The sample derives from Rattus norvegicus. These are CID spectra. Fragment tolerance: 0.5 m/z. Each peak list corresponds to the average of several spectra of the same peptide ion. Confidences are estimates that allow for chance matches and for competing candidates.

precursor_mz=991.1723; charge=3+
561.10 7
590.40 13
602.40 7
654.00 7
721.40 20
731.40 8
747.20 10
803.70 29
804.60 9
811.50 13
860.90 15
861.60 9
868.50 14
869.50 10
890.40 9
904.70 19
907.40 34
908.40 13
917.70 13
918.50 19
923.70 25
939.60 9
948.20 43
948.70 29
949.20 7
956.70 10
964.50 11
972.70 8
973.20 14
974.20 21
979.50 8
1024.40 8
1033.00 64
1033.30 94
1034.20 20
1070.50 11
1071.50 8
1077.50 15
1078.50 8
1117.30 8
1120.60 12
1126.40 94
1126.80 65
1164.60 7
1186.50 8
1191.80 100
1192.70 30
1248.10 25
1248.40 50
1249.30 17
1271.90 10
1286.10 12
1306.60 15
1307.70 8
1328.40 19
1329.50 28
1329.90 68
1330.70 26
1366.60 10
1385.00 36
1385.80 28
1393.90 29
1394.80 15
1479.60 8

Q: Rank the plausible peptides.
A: GKQYLMWGLSSDLWGEKPNTSYIIGK
Match probability: 99%
Alternative assignments: nothing close

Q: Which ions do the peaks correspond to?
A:
* 1191.80 = y21²⁺
* 1033.30 = y19²⁺
* 1126.40 = y20²⁺
* 1329.90 = y23²⁺
* 1248.40 = y22²⁺
* 948.20 = y17²⁺
* 1385.00 = b24²⁺
* 907.40 = b7
* 1393.90 = y24²⁺
* 803.70 = y14²⁺
* 923.70 = b24³⁺ or y24-H2O³⁺
* 721.40 = b6
* 904.70 = y16²⁺
* 1328.40 = b23²⁺
* 1077.50 = b9
* 1306.60 = y12
* 860.90 = y15²⁺
* 908.40 = b7 isotope
* 590.40 = b5
* 1120.60 = y10
* 964.50 = b8
* 747.20 = y13²⁺
* 1366.60 = b12
* 1271.90 = b22²⁺
* 890.40 = b7-NH3
* 731.40 = b13-H2O²⁺ or b19³⁺
* 1479.60 = b13
* 1307.70 = y12 isotope
* 1078.50 = b9 isotope
* 1117.30 = y20-H2O²⁺
* 1164.60 = b10
* 561.10 = y10²⁺
* 654.00 = y12²⁺

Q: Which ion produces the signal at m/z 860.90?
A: The peak at m/z 860.90 is assigned to y15²⁺, which represents the last 15 residues (DLWGEKPNTSYIIGK), charge 2+.